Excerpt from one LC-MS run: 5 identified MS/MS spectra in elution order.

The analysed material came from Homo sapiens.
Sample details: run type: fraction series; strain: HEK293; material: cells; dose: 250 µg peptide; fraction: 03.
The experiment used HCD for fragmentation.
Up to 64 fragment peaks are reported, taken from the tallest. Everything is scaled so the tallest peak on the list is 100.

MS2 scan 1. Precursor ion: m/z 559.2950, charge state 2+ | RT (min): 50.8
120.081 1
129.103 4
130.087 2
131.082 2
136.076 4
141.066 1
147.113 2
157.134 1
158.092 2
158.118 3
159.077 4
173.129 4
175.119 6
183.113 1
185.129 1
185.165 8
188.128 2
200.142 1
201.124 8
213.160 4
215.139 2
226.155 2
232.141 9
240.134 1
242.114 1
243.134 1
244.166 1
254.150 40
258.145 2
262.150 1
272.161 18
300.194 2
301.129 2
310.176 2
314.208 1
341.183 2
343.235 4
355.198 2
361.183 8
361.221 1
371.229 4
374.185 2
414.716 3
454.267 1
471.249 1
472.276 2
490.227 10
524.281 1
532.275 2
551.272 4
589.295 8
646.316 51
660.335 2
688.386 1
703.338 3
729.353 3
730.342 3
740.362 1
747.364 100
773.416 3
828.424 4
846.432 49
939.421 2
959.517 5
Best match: ASIVTGVEEGR (0.99)
Chemical formula: C46H80N14O18
Error: -1.8 ppm
Neutral mass: 1116.575 Da
Ions assigned: a2 = 131.082, b2-H2O = 141.066, y1-NH3 = 158.092, b2 = 159.077, int. SI-CO = 173.129, y1 = 175.119, int. SI-H2O = 183.113, int. IV-CO = 185.165, int. SI = 201.124, int. IV = 213.160, y2 = 232.141, int. VTG-H2O = 240.134, a3 = 244.166, b3-H2O = 254.150, int. VTG = 258.145, b3 = 272.161, int. SIV = 300.194, int. IVT = 314.208, a4 = 343.235, y3 = 361.183, b4 = 371.229, y7++ = 374.185, y8-H2O++ = 414.716, b5-H2O = 454.267, b5 = 472.276, y4 = 490.227, y5 = 589.295, y6 = 646.316, y7-H2O = 729.353, y7-NH3 = 730.342, y7 = 747.364, y8-H2O = 828.424, y8 = 846.432, y9 = 959.517

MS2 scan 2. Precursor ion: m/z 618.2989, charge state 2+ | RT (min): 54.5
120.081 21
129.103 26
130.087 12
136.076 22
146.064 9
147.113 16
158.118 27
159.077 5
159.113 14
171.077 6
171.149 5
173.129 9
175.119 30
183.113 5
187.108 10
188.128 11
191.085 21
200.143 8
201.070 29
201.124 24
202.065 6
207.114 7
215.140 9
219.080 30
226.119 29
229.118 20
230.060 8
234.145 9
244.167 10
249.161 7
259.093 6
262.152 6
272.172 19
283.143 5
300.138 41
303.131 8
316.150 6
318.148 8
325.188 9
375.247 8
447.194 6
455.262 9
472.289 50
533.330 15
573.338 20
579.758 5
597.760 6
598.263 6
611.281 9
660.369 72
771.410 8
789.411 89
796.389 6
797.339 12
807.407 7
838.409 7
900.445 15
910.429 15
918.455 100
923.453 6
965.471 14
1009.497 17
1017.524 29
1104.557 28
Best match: MSVEESTPISR (0.99)
Chemical formula: C50H86N14O20S
Error: -2.5 ppm
Neutral mass: 1234.583 Da
Ions assigned: int. SV-CO = 159.113, int. IS-CO = 173.129, y1 = 175.119, int. IS-H2O = 183.113, int. SV = 187.108, a2 = 191.085, b2-H2O = 201.070, int. IS = 201.124, b2 = 219.080, int. VE = 229.118, int. EE = 259.093, y2 = 262.152, b3-H2O = 300.138, int. SVE = 316.150, b3 = 318.148, b4 = 447.194, y4-NH3 = 455.262, y4 = 472.289, y5 = 573.338, y6 = 660.369, y7 = 789.411, y8-H2O = 900.445, y8 = 918.455, y9 = 1017.524, y10 = 1104.557

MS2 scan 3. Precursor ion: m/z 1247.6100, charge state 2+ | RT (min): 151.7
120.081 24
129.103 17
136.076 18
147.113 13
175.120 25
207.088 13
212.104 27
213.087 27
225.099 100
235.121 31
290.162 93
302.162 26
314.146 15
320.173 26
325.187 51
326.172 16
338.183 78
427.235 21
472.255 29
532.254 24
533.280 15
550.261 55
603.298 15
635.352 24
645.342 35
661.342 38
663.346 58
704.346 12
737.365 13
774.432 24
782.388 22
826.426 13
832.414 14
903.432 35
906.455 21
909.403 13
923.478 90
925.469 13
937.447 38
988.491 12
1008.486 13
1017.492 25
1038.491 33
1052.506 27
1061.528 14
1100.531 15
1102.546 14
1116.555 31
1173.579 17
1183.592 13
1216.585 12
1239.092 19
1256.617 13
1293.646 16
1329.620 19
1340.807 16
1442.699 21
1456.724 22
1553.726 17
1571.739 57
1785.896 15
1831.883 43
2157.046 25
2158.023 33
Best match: HSLPDLPYDYGALEPHINAQIM (0.99)
Chemical formula: C113H168N28O34S
Error: +2.2 ppm
Neutral mass: 2493.205 Da
Ions assigned: immonium Y = 136.076, b2-H2O = 207.088, int. PD = 213.087, b2 = 225.099, int. PH = 235.121, int. NAQ = 314.146, b3-H2O = 320.173, int. LPD = 326.172, b3 = 338.183, b5-H2O = 532.254, b5 = 550.261, a6 = 635.352, b6-H2O = 645.342, int. PHINAQ = 661.342, b6 = 663.346, y7 = 826.426, b16++ = 903.432, y8-NH3 = 906.455, b8 = 923.478, b18-NH3++ = 1008.486, b9 = 1038.491, y9 = 1052.506, b20++ = 1116.555, prec-NH3++ = 1239.092, y12 = 1293.646, b12 = 1329.620, b13 = 1442.699, y13 = 1456.724, b14-H2O = 1553.726, b14 = 1571.739, y16 = 1831.883, y19 = 2157.046

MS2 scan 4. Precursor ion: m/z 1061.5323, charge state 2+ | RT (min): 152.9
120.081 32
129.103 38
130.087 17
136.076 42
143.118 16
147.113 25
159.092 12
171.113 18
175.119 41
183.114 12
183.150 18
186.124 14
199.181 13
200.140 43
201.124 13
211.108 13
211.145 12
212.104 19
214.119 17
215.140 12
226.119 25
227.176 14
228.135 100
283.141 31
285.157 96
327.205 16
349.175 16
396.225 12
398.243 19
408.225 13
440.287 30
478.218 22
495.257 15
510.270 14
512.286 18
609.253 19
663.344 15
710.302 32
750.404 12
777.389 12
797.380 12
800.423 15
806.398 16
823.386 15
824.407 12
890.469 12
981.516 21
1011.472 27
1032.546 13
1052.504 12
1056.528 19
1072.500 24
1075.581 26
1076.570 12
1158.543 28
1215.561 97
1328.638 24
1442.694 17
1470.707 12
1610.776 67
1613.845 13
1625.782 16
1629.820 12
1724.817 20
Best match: NLGINPANIGFSTLTMESDK (0.99)
Chemical formula: C91H148N24O32S
Error: +4.2 ppm
Neutral mass: 2121.050 Da
Ions assigned: immonium F = 120.081, y1-H2O = 129.103, y1-NH3 = 130.087, int. LG-CO = 143.118, y1 = 147.113, int. LG = 171.113, a2 = 200.140, b2-NH3 = 211.108, int. NP = 212.104, int. TL = 215.140, b2 = 228.135, int. NPA = 283.141, b3 = 285.157, y3 = 349.175, int. INPA = 396.225, b4 = 398.243, y4 = 478.218, b5-NH3 = 495.257, b5 = 512.286, y5 = 609.253, b7-NH3 = 663.344, y6 = 710.302, b8-NH3 = 777.389, y15-NH3++ = 797.380, y7 = 823.386, b9-NH3 = 890.469, y9 = 1011.472, prec-H2O++ = 1052.504, y10 = 1158.543, y11 = 1215.561, y12 = 1328.638, y13 = 1442.694, y15 = 1610.776, y16 = 1724.817

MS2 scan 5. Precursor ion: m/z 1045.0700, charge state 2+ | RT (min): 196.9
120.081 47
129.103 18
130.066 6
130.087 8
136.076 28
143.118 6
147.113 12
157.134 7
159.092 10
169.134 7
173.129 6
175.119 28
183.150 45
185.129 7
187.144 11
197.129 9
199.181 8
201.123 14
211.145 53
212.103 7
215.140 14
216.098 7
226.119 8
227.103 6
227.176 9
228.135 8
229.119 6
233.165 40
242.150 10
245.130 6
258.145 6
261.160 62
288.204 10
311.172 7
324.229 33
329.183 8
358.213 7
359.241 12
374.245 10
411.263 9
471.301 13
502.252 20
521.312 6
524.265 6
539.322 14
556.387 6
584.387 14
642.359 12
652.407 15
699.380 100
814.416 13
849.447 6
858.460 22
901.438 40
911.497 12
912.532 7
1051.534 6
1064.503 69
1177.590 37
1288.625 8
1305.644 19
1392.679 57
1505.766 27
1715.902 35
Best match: FLLPILSQIYSDGPGEALR (0.99)
Chemical formula: C97H153N23O28
Error: -0.0 ppm
Neutral mass: 2088.125 Da
Ions assigned: immonium F = 120.081, immonium Y = 136.076, int. AL-CO = 157.134, int. LS-CO = 173.129, y1 = 175.119, int. LP-CO = 183.150, int. AL = 185.129, int. LL-CO = 199.181, int. LS = 201.123, int. LP = 211.145, int. GPG = 212.103, int. SQ = 216.098, int. LL = 227.176, a2 = 233.165, int. QI = 242.150, b2 = 261.160, y2 = 288.204, int. LSQ-H2O = 311.172, int. LLP = 324.229, int. LSQ = 329.183, y3 = 359.241, b3 = 374.245, int. PILS = 411.263, b4 = 471.301, int. PILSQ = 539.322, a5 = 556.387, b5 = 584.387, y6 = 642.359, int. PILSQI = 652.407, y7 = 699.380, y8 = 814.416, y16-H2O++ = 849.447, y16++ = 858.460, y9 = 901.438, y10 = 1064.503, y11 = 1177.590, y12-NH3 = 1288.625, y12 = 1305.644, y13 = 1392.679, y14 = 1505.766, y16 = 1715.902